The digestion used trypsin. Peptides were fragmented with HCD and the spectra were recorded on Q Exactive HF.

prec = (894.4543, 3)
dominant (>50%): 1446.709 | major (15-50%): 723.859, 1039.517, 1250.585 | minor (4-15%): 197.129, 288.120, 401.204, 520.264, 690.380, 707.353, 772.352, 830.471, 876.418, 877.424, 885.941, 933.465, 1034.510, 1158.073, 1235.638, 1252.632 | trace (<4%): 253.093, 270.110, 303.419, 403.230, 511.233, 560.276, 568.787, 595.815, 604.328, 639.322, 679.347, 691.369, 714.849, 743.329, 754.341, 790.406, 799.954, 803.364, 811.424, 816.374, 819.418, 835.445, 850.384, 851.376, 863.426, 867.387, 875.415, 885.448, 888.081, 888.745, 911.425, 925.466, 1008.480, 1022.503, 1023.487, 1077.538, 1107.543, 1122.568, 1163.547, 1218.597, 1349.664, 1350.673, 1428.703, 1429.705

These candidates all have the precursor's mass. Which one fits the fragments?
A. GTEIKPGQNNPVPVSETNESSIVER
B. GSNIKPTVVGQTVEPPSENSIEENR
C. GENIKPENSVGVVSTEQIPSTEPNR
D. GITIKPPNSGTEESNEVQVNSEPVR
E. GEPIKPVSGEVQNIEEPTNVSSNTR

A fits best. b and y ions with a match: 18 for A, 0 for B, 0 for C, 2 for D and 0 for E.

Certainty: 99%
Annotation: 197.129 int. PV, 270.110 b3-H2O, 288.120 b3, 401.204 b4, 403.230 y3, 520.264 b10++, 560.276 b11-NH3++, 568.787 b11++, 690.380 y6, 714.849 y13-H2O++, 723.859 y13++, 811.424 b8, 819.418 y7, 925.466 b9, 933.465 y8, 1022.503 b10-NH3, 1034.510 y9, 1039.517 b10, 1163.547 y10, 1218.597 b12-NH3, 1235.638 b12, 1250.585 y11, 1349.664 y12, 1350.673 y12 isotope, 1428.703 y13-H2O, 1429.705 y13-H2O isotope, 1446.709 y13